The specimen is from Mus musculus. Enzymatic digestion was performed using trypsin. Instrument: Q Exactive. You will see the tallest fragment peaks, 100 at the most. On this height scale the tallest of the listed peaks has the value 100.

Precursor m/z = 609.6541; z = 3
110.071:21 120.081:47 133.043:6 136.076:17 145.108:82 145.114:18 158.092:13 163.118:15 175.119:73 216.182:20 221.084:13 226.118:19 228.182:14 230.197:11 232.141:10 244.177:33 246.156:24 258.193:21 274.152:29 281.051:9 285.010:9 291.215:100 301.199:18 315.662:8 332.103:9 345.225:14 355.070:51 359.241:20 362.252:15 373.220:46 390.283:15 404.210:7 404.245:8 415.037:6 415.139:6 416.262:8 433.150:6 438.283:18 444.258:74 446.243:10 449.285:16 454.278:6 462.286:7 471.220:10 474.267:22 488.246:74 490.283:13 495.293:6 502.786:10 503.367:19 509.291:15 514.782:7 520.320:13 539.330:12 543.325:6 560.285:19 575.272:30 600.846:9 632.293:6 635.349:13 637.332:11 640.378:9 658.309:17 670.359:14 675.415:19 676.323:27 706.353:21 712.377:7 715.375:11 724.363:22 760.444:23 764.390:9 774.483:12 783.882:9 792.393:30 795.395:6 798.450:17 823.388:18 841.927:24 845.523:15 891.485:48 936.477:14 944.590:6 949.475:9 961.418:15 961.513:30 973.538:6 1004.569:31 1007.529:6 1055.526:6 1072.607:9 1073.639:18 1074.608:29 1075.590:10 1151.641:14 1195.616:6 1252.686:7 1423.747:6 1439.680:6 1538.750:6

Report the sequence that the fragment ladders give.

The precursor ion (m/z 609.6541, charge 3+) has a neutral mass of 1825.940 Da.

From the C-terminus, the y series, with water plus one proton (19.018) as its origin:
y1 175.119: +156.101 = R
y? 488.246: +313.127 = an unassigned stretch
y? 760.444: +272.198 = K(+144.10)
y? 891.485: +131.041 = M
y? 1004.569: +113.084 = L/I
y? 1151.641: +147.072 = F
y? 1252.686: +101.045 = T
y? 1423.747: +171.061 = possibly G + N
Intact peptide (MH+) less the final y ion: 403.20 = possibly C(+57.02) + V, or M + Q, after taking off the terminal +144.10

The b-ion series, read from the N-terminus, with a start of 1.007 (one proton):
b1 244.177: +243.170 = V with the terminal +144.10
b2 404.210: +160.033 = C(+57.02)
b4 575.272: +171.062 = possibly G + N
b5 676.323: +101.051 = T
b6 823.388: +147.065 = F
b7 936.477: +113.089 = L/I

What the steps support is (itraq4)-VC(cam)[171.062]TFLMK(itraq4)[313.127]R; they leave the rest open. Read L as L or I.

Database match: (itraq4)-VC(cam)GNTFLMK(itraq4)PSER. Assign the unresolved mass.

Gap 171.062 -> GN (171.064)
Gap 313.127 -> PSE (313.127)
Calculated mass 1825.942 Da; observed 1825.940 Da.

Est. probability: 0.99
Ion assignments:
mz,ion
145.11,tag ion
488.25,y4+
175.12,y1+
891.49,y6+
120.08,Imm-F
244.18,b1+
1004.57,y7+
575.27,b4+
792.39,y12++
676.32,b5+
760.44,y5+
216.18,a1+
823.39,b6+
658.31,b5-H2O+
936.48,b7+
1151.64,y8+
670.36,b9++
158.09,y1-NH3+
502.79,y7++
446.24,y6++
471.22,y4-NH3+
783.88,y12-NH3++
332.10,internal-C(cam)GN
712.38,y11++
1252.69,y9+
404.21,b2+
1423.75,y11+
795.40,a6+
133.04,Imm-C(cam)
433.15,internal-C(cam)GNT